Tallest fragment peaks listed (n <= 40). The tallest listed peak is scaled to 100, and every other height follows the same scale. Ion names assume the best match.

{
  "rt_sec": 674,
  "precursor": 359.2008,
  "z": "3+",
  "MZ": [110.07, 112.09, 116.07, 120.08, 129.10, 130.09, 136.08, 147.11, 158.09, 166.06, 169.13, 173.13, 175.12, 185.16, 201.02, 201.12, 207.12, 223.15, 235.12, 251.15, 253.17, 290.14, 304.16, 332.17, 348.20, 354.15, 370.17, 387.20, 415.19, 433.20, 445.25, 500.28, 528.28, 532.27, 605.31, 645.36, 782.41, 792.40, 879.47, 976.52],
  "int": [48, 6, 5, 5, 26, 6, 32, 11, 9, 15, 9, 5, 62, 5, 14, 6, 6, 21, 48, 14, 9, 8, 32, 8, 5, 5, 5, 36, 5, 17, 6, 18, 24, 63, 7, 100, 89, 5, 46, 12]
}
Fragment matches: [(175.12, "y1 +R"), (304.16, "y2 +E"), (433.20, "y3 +E"), (532.27, "y4 +V"), (645.36, "y5 +I"), (782.41, "y6 +H"), (879.47, "y7 +P"), (976.52, "y8 +P"), (158.09, "y1-NH3"), (415.19, "y3-H2O"), (169.13, "a2"), (207.12, "int PH-CO"), (223.15, "int HI-CO"), (235.12, "int PH"), (251.15, "int HI"), (332.17, "int PPH"), (348.20, "int PHI"), (110.07, "Imm-H"), (112.09, "Imm-R-NH3")]
Sequence: VPPHIVEER [99%]
Chemical formula: C48H78N14O14
Monoisotopic mass: 1074.5822 Da
Precursor error: -1.5 ppm
Matched intensity: 70%
Taxon: Apis mellifera

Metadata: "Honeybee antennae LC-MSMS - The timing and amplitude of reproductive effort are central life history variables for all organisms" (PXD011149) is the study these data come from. The sample material stems from Apis mellifera. Protein cleavage by trypsin. Instrument: Q Exactive.